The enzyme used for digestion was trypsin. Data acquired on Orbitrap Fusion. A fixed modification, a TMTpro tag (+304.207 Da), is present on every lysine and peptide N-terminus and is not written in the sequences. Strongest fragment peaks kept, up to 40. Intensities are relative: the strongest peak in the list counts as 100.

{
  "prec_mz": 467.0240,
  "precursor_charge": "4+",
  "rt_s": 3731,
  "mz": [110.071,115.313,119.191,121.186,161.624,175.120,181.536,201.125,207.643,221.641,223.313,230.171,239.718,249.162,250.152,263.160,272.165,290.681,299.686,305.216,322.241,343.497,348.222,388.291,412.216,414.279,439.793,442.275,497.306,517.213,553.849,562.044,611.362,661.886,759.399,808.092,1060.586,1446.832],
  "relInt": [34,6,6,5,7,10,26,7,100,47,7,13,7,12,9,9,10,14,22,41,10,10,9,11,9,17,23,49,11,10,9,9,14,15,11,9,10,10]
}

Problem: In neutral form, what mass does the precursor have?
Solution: 1864.067 Da [(m/z − 1.00728) × 4].

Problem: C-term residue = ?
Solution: Arginine, i.e. R.

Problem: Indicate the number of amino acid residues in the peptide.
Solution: 11 residues in total.

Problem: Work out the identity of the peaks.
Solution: {"y1 +R": 175.120, "y5²⁺": 439.793, "y6²⁺ +D": 497.306, "y7²⁺ +L": 553.849, "y8²⁺ +D": 611.362, "y9²⁺ +T": 661.886, "b1 +H": 442.275, "b1²⁺": 221.641, "b2²⁺ +T": 272.165, "b4 +TD": 759.399, "b2-H2O²⁺": 263.160, "a1": 414.279, "imm. H": 110.071, "cleaved tag": 305.216}

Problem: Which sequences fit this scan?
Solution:
- HTTDLDASKIR - 99%

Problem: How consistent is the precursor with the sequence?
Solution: Since the calculated m/z is 467.0239, the error works out to +0.3 ppm.

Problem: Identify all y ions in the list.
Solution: y1, y5, y6, y7, y8 and y9.

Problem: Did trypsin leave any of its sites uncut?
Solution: 1, located after K9.

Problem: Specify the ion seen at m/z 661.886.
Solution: The ion observed at m/z 661.886 is y9²⁺. It represents the last 9 residues (TDLDASKIR), charge 2+.